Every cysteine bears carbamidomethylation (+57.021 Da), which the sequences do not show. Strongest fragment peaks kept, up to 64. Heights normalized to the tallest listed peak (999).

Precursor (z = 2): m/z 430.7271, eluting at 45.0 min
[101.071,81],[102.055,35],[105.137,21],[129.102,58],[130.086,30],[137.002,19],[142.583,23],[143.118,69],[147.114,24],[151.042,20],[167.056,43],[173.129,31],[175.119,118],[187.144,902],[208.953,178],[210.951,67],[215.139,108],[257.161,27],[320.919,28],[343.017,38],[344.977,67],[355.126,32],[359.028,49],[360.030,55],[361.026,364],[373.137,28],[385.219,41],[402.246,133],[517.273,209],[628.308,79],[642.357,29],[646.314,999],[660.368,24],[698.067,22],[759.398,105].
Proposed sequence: TLEDQVR, 99%
Mods: none; Elemental formula: C35H61N11O14; Calculated monoisotopic mass: 859.4399 Da; Precursor mass error: -0.3 ppm; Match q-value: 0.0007; Protein match: Mitochondrial COX1 translation regulator PET309 (PET309, P32522); Observed mass: 859.440 Da
Peak labels:
mz,ion
101.071,immonium Q
102.055,immonium E
175.119,y1
187.144,a2
215.139,b2
257.161,y2-NH3
355.126,int EDQ-H2O
373.137,int EDQ
385.219,y3-NH3
402.246,y3
517.273,y4
628.308,y5-H2O
646.314,y5
759.398,y6

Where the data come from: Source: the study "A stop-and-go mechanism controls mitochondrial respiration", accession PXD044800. In terms of species, the sample is from Saccharomyces cerevisiae. Recorded for this sample: material: mitochondria. The digesting enzyme was trypsin. Instrument used: Orbitrap Exploris 480.